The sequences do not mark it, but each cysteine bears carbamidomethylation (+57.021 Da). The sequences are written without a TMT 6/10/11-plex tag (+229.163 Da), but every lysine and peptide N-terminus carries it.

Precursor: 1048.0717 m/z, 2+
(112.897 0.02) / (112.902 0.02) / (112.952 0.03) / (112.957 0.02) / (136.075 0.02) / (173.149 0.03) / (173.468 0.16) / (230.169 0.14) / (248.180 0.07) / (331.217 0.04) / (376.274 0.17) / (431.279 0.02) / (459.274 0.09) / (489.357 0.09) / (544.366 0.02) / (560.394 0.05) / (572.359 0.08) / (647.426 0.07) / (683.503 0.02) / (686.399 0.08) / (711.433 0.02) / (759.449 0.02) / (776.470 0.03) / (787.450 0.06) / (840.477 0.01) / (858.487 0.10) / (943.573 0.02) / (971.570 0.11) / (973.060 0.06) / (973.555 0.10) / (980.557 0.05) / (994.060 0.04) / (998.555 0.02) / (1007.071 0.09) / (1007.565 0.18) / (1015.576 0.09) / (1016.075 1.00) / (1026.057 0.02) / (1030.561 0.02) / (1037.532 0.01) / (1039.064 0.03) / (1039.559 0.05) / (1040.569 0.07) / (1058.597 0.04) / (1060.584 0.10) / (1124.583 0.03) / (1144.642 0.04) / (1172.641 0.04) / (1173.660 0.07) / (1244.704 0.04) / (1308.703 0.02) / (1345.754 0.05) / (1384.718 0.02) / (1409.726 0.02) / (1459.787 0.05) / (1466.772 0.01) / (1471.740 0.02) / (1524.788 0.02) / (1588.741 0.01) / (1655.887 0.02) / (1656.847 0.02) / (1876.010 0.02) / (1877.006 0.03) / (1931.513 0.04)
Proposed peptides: {"TQLNTALSNM[Oxidation]ESALK": 0.99}
Elemental formula: C83[13C]8H157N21[15N]2O30S; Theoretical neutral mass: 2094.1397 Da; Bond coverage: 14 of 14; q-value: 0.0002; Organism: Chaetomium thermophilum; Measured neutral mass: 2094.129 Da; Residues the ladder does not order: none
Assigned peaks:
(112.897 0.02) <unassigned> / (112.902 0.02) <unassigned> / (112.952 0.03) <unassigned> / (112.957 0.02) <unassigned> / (136.075 0.02) <unassigned> / (173.149 0.03) <unassigned> / (173.468 0.16) <unassigned> / (230.169 0.14) <tag ion> / (248.180 0.07) <unassigned> / (331.217 0.04) <b1> / (376.274 0.17) <y1> / (431.279 0.02) <a2> / (459.274 0.09) <b2> / (489.357 0.09) <y2> / (544.366 0.02) <a3> / (560.394 0.05) <y3> / (572.359 0.08) <b3> / (647.426 0.07) <y4> / (683.503 0.02) <unassigned> / (686.399 0.08) <b4> / (711.433 0.02) <unassigned> / (759.449 0.02) <y5-NH3> / (776.470 0.03) <y5> / (787.450 0.06) <b5> / (840.477 0.01) <b6-H2O> / (858.487 0.10) <b6> / (943.573 0.02) <a7> / (971.570 0.11) <b7> / (973.060 0.06) <unassigned> / (973.555 0.10) <unassigned> / (980.557 0.05) <unassigned> / (994.060 0.04) <unassigned> / (998.555 0.02) <unassigned> / (1007.071 0.09) <unassigned> / (1007.565 0.18) <unassigned> / (1015.576 0.09) <unassigned> / (1016.075 1.00) <precursor-CH4SO++> / (1026.057 0.02) <unassigned> / (1030.561 0.02) <unassigned> / (1037.532 0.01) <unassigned> / (1039.064 0.03) <precursor-H2O++> / (1039.559 0.05) <precursor-NH3++> / (1040.569 0.07) <unassigned> / (1058.597 0.04) <b8> / (1060.584 0.10) <y8-CH4SO> / (1124.583 0.03) <y8> / (1144.642 0.04) <a9> / (1172.641 0.04) <b9> / (1173.660 0.07) <y9-CH4SO> / (1244.704 0.04) <y10-CH4SO> / (1308.703 0.02) <y10> / (1345.754 0.05) <y11-CH4SO> / (1384.718 0.02) <b11-CH4SO> / (1409.726 0.02) <unassigned> / (1459.787 0.05) <y12-CH4SO> / (1466.772 0.01) <unassigned> / (1471.740 0.02) <unassigned> / (1524.788 0.02) <unassigned> / (1588.741 0.01) <unassigned> / (1655.887 0.02) <unassigned> / (1656.847 0.02) <unassigned> / (1876.010 0.02) <unassigned> / (1877.006 0.03) <unassigned> / (1931.513 0.04) <unassigned>

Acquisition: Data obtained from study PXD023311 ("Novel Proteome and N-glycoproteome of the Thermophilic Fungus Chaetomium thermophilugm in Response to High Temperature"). The biological material was derived from Thermochaetoides thermophila. Protease used: trypsin. Instrument used: Q Exactive Plus. Fragmentation used: HCD.